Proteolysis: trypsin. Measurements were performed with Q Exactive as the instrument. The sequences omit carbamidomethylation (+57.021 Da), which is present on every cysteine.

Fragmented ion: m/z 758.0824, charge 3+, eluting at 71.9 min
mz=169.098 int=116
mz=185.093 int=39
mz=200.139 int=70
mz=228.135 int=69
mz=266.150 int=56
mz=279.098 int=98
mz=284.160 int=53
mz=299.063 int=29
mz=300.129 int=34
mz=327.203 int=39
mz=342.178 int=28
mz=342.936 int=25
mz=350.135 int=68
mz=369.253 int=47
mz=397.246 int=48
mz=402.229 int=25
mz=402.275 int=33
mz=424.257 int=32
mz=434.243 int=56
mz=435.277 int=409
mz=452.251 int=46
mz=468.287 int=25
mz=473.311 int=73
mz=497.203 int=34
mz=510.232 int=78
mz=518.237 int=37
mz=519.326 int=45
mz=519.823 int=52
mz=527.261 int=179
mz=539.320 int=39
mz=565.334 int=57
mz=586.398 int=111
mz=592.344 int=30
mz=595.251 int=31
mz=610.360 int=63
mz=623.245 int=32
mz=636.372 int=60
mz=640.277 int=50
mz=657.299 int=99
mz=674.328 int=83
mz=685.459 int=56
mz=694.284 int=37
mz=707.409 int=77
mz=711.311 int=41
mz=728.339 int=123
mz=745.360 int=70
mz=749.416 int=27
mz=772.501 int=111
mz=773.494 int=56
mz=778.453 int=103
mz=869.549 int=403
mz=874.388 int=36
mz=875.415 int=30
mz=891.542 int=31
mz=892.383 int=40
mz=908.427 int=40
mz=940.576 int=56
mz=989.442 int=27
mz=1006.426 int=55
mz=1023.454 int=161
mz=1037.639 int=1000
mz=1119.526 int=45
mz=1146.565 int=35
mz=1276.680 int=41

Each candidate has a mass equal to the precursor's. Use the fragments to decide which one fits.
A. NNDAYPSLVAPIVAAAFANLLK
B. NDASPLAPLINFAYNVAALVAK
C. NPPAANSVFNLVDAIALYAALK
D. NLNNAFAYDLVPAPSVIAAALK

D, NLNNAFAYDLVPAPSVIAAALK. The b and y ion matches total 1 for A, 0 for B, 2 for C and 17 for D.

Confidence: 99%
Labelled peaks:
- 402.275: y4
- 473.311: y5 +A
- 586.398: y6 +I
- 685.459: y7 +V
- 772.501: y8 +S
- 869.549: y9 +P
- 435.277: y9^2+
- 940.576: y10 +A
- 1037.639: y11 +P
- 519.326: y11^2+
- 228.135: b2 +NL
- 342.178: b3 +N
- 527.261: b5 +NA
- 674.328: b6 +F
- 745.360: b7 +A
- 908.427: b8 +Y
- 1023.454: b9 +D
- 510.232: b5-17
- 657.299: b6-17
- 728.339: b7-17
- 1006.426: b9-17
- 1119.526: b10-17
- 200.139: a2
- 169.098: int PA
- 185.093: int PS
- 266.150: int PAP
- 279.098: int YD
- 284.160: int PSV
- 300.129: int NNA
- 327.203: int IAAA
- 350.135: int AYD
- 397.246: int PSVI
- 452.251: int PAPSV
- 468.287: int PSVIA
- 497.203: int FAYD
- 539.320: int PSVIAA
- 565.334: int PAPSVI
- 519.823: y11^2+ isotope